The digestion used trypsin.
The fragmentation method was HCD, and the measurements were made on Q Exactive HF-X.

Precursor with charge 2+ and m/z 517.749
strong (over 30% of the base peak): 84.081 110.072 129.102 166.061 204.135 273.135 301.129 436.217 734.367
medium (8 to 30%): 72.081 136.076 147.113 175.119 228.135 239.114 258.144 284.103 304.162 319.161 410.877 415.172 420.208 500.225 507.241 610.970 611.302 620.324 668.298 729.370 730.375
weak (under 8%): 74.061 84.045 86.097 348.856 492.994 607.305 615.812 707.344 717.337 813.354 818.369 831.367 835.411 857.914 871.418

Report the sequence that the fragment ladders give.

Converting the precursor at m/z 517.749 (2+) to neutral mass gives 1033.483 Da.

Beginning at water plus a proton (19.018), read the y ions from the C-terminus:
y1 147.113: +128.095 = K
y2 204.135: +57.022 = G
y3 319.161: +115.026 = D
y4 420.208: +101.047 = T
y5 507.241: +87.033 = S
y6 620.324: +113.083 = L/I
y7 734.367: +114.043 = N
y8 871.418: +137.051 = H
Between the last y ion and the whole peptide (MH+): 163.07 = Y

Starting from a proton (1.007), the b series reads from the N-terminus:
b2 301.129: +300.122 = possibly H + Y, or N + W
b3 415.172: +114.043 = N
b(n) 831.367: +416.195 = a gap of unknown composition
Delta (MH+ - H2O - last b): 185.11 = possibly G + K

The sequence assigned to this spectrum is YHNLSTDGK, and its computed mass is 1033.483 Da. Note that the steps do not separate L from I.

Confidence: 99%
Marked peaks: y1 (147.11); y2 (204.14); y3 (319.16); y4 (420.21); y5 (507.24); y6 (620.32); y7 (734.37); y8 (871.42); y8^2 (436.22); b2 (301.13); b3 (415.17); b7 (831.37); y1-H2O (129.10); y7-NH3 (717.34); b7-H2O (813.35); a2 (273.14); int(NL) (228.14); T immonium (74.06); K-NH3 immonium (84.08); L/I immonium (86.10); H immonium (110.07); Y immonium (136.08)